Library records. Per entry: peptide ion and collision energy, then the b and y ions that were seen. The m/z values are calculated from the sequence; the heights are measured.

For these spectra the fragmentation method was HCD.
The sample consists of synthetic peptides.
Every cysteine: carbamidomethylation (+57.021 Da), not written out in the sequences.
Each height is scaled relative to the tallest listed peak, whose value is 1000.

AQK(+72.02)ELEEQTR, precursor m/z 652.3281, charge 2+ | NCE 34
-----
[175.119] 402 y1+
[200.103] 296 b2+
[276.167] 48 y2+
[386.198] 31 b6++
[400.219] 291 b3+
[404.225] 156 y3+
[529.262] 38 b4+
[533.268] 312 y4+
[552.780] 84 y8++
[662.310] 424 y5+
[775.394] 717 y6+
[904.437] 815 y7+
[1104.553] 1000 y8+
-----

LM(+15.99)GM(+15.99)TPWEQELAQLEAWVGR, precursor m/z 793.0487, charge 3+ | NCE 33
-----
[175.119] 468 y1+
[232.140] 292 y2+
[261.127] 125 b2+
[318.148] 79 b3+
[331.209] 236 y3+
[465.184] 96 b4+
[517.288] 380 y4+
[566.231] 258 b5+
[588.325] 596 y5+
[717.368] 1000 y6+
[830.452] 831 y7+
[849.363] 164 b7+
[958.510] 671 y8+
[978.406] 171 b8+
[1029.548] 863 y9+
[1106.464] 98 b9+
[1142.632] 318 y10+
[1235.507] 282 b10+
[1271.674] 166 y11+
[1348.591] 43 b11+
[1399.733] 87 y12+
[1419.628] 28 b12+
-----

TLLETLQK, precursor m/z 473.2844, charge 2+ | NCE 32
-----
[147.113] 122 y1+
[215.139] 614 b2+
[275.171] 155 y2+
[328.223] 25 b3+
[366.219] 23 y6++
[388.255] 111 y3+
[422.761] 4 y7++
[457.266] 65 b4+
[489.303] 234 y4+
[618.346] 259 y5+
[731.430] 1000 y6+
[799.456] 5 b7+
[844.514] 61 y7+
-----

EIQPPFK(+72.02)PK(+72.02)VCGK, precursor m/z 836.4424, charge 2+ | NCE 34
-----
[147.113] 1000 y1+
[204.134] 750 y2+
[243.134] 568 b2+
[371.193] 331 b3+
[734.879] 587 b11++
-----

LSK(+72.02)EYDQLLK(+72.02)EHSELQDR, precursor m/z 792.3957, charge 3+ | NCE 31
-----
[175.119] 632 y1+
[201.123] 368 b2+
[290.146] 76 y2+
[401.239] 273 b3+
[418.204] 109 y3+
[442.715] 234 y7++
[468.719] 13 b7++
[507.236] 50 y8++
[525.261] 25 b8++
[530.282] 186 b4+
[531.289] 328 y4+
[607.294] 359 y9++
[660.331] 108 y5+
[663.836] 359 y10++
[693.345] 100 b5+
[720.378] 423 y11++
[747.363] 527 y6+
[784.407] 238 y12++
[808.372] 113 b6+
[841.921] 609 y13++
[884.422] 773 y7+
[922.949] 46 b14++
[923.453] 1000 y14++
[987.974] 843 y15++
[1013.465] 560 y8+
[1088.032] 429 y16++
[1131.548] 161 y17++
[1213.581] 623 y9+
[1326.665] 412 y10+
[1362.715] 6 b10+
[1439.749] 37 y11+
[1567.807] 88 y12+
-----

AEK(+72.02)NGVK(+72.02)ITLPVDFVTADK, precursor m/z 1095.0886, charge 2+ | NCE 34
-----
[147.113] 260 y1+
[401.203] 492 b3+
[434.225] 511 y4+
[533.293] 215 y5+
[991.509] 1000 y9+
[1104.594] 329 y10+
[1205.641] 449 y11+
[1318.725] 236 y12+
[1518.841] 347 y13+
-----

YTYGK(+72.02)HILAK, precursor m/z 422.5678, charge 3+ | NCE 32
-----
[147.113] 1000 y1+
[166.121] 31 y3++
[218.150] 306 y2+
[265.118] 536 b2+
[331.234] 186 y3+
[419.761] 378 y7++
[444.318] 241 y4+
[468.235] 145 b7++
[501.293] 703 y8++
[551.816] 313 y9++
[581.377] 212 y5+
[685.319] 20 b5+
[781.493] 45 y6+
[838.515] 365 y7+
[1001.578] 9 y8+
-----

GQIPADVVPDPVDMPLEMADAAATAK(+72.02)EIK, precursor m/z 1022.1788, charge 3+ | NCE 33
-----
[147.113] 529 y1+
[186.087] 904 b2+
[260.197] 190 y2+
[299.171] 382 b3+
[389.239] 307 y3+
[582.288] 178 b6+
[589.356] 709 y4+
[660.393] 550 y5+
[681.357] 495 b7+
[761.440] 704 y6+
[780.425] 843 b8+
[832.477] 936 y7+
[903.515] 1000 y8+
[974.552] 541 y9+
[1089.557] 703 b11+
[1089.579] 703 y10+
[1160.616] 744 y11+
[1291.656] 537 y12+
[1420.699] 197 y13+
[1434.693] 323 b14+
[1630.836] 513 y15+
-----

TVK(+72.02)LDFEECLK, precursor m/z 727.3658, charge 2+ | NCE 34
-----
[147.113] 1000 y1+
[201.123] 683 b2+
[401.239] 473 b3+
-----

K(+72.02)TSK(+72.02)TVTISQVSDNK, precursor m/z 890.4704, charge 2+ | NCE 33
-----
[147.113] 294 y1+
[261.156] 468 y2+
[302.171] 831 b2+
[376.183] 86 y3+
[389.203] 524 b3+
[463.215] 763 y4+
[502.287] 101 b8++
[562.283] 442 y5+
[589.319] 132 b4+
[690.342] 143 y6+
[777.374] 1000 y7+
[991.505] 933 y9+
[1090.574] 477 y10+
[1090.599] 477 b9+
[1191.622] 845 y11+
[1478.770] 407 y13+
-----

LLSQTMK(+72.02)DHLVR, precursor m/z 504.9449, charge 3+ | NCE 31
-----
[175.119] 574 y1+
[227.175] 465 b2+
[262.669] 25 y4++
[274.187] 191 y2+
[314.207] 68 b3+
[387.271] 188 y3+
[420.240] 133 y6++
[442.266] 20 b4+
[485.761] 199 y7++
[495.252] 6 b8++
[524.330] 302 y4+
[536.284] 721 y8++
[600.314] 43 y9++
[639.357] 500 y5+
[643.830] 1000 y10++
[700.372] 344 y11++
[839.473] 428 y6+
[970.514] 351 y7+
[1071.562] 403 y8+
[1286.652] 23 y10+
-----

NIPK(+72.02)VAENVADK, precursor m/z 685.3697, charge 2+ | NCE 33
-----
[147.113] 289 y1+
[228.134] 136 b2+
[262.140] 111 y2+
[333.177] 110 y3+
[546.288] 74 y5+
[571.806] 1000 y10++
[628.348] 60 y11++
[675.331] 69 y6+
[746.368] 246 y7+
[845.436] 343 y8+
[1045.552] 165 y9+
[1142.605] 765 y10+
-----

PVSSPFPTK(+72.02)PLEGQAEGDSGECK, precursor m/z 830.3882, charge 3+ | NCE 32
-----
[147.113] 613 y1+
[197.128] 363 b2+
[218.597] 30 y3++
[284.160] 446 b3+
[371.193] 594 b4+
[376.648] 24 y7++
[436.186] 26 y3+
[468.245] 398 b5+
[493.208] 167 y4+
[507.269] 126 b9++
[555.795] 109 b10++
[615.314] 1000 b6+
[676.858] 19 b12++
[705.369] 104 b13++
[712.366] 106 b7+
[752.288] 214 y7+
[769.398] 83 b14++
[955.463] 77 b18++
[1013.530] 561 b9+
[1110.583] 55 b10+
[1137.448] 203 y11+
[1172.026] 15 b22++
[1223.667] 74 b11+
[1352.710] 40 b12+
-----

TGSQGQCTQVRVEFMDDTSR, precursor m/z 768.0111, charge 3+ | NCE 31
-----
[159.076] 342 b2+
[175.119] 213 y1+
[246.108] 105 b3+
[262.151] 46 y2+
[363.199] 241 y3+
[374.167] 57 b4+
[431.188] 25 b5+
[436.184] 13 y7++
[478.226] 162 y4+
[559.247] 28 b6+
[593.253] 57 y5+
[602.280] 7 b11++
[628.290] 131 y10++
[651.815] 7 b12++
[677.825] 68 y11++
[716.336] 56 b13++
[724.293] 43 y6+
[741.854] 153 y12++
[789.870] 22 b14++
[792.378] 98 y13++
[871.361] 97 y7+
[872.393] 507 y14++
[936.422] 112 y15++
[948.384] 31 b9+
[964.933] 1000 y16++
[970.417] 6 b17++
[1000.404] 36 y8+
[1020.941] 116 b18++
[1028.962] 58 y17++
[1047.452] 40 b10+
[1064.457] 26 b19++
[1072.478] 89 y18++
-----